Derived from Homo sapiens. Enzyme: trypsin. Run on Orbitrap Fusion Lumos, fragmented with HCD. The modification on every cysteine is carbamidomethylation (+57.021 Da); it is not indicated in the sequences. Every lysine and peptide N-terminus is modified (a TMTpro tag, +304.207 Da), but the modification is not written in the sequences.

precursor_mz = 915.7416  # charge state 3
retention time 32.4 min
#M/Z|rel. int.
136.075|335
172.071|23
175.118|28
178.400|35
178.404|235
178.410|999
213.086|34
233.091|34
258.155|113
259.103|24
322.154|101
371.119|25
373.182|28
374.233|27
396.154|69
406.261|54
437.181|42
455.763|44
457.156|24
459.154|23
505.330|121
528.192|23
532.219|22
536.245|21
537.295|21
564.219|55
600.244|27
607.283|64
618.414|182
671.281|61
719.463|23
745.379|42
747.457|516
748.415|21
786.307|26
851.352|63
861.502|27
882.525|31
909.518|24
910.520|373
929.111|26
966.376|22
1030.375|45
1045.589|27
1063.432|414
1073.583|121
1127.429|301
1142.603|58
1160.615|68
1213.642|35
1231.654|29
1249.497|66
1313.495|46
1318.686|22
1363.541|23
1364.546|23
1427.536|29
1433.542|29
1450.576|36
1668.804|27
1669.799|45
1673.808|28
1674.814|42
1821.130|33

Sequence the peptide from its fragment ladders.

At charge 3+, a precursor m/z of 915.7416 gives a neutral mass of 2744.203 Da.

y ladder from the C-terminus, baseline water + proton = 19.018:
y1 175.118: +156.100 = R
y2 322.154: +147.036 = M(+15.99)
y3 437.181: +115.027 = D
y4 600.244: +163.063 = Y
y5 671.281: +71.037 = A
y6 786.307: +115.026 = D
y8 1030.375: +244.068 = a gap that fits D + E (order open)
y9 1127.429: +97.054 = P
y(n) 1313.495: +186.066 = a gap that fits W, or A + D, or E + G (order open)
y(n) 1427.536: +114.041 = N
From the last y ion to the whole peptide (MH+): 1317.67 = residues not identified by this step

b ladder as read from the N-terminus, with a proton (1.007) as the base:
b1 406.261: +405.254 = T with the terminal +304.21
b2 505.330: +99.069 = V
b3 618.414: +113.084 = L/I
b4 747.457: +129.043 = E
b5 910.520: +163.063 = Y
b6 1073.583: +163.063 = Y
b7 1160.615: +87.032 = S
b8 1231.654: +71.039 = A
b9 1318.686: +87.032 = S

Together the steps give TVLEYYSASN[186.066 Da]P[244.068 Da]DAYDM[Oxidation]R, with each open stretch written as its mass. Read L as L or I.

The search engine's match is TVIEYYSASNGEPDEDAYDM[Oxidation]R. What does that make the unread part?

The gap of 186.066 is GE, calculated 186.064.
The gap of 244.068 is DE, calculated 244.070.
Peptide mass: 2744.208 Da (calculated).

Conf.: confident, 99%
Peaks accounted for: 136.075 (immonium Y), 172.071 (internal NG), 175.118 (y_1), 213.086 (internal PD), 258.155 (y_2-CH4SO), 259.103 (internal SNG), 322.154 (y_2), 373.182 (y_3-CH4SO), 406.261 (b_1), 437.181 (y_3), 457.156 (internal PDED), 505.330 (b_2), 528.192 (internal PDEDA), 532.219 (y_9-CH4SO^2+), 536.245 (y_4-CH4SO), 564.219 (y_9^2+), 600.244 (y_4), 607.283 (y_5-CH4SO), 618.414 (b_3), 671.281 (y_5), 719.463 (a_4), 747.457 (b_4), 786.307 (y_6), 851.352 (y_7-CH4SO), 882.525 (a_5), 910.520 (b_5), 966.376 (y_8-CH4SO), 1030.375 (y_8), 1045.589 (a_6), 1063.432 (y_9-CH4SO), 1073.583 (b_6), 1127.429 (y_9), 1142.603 (b_7-H2O), 1160.615 (b_7), 1213.642 (b_8-H2O), 1231.654 (b_8), 1249.497 (y_11-CH4SO), 1313.495 (y_11), 1318.686 (b_9), 1363.541 (y_12-CH4SO), 1364.546 (y_12-CH4SO isotope), 1427.536 (y_12), 1450.576 (y_13-CH4SO)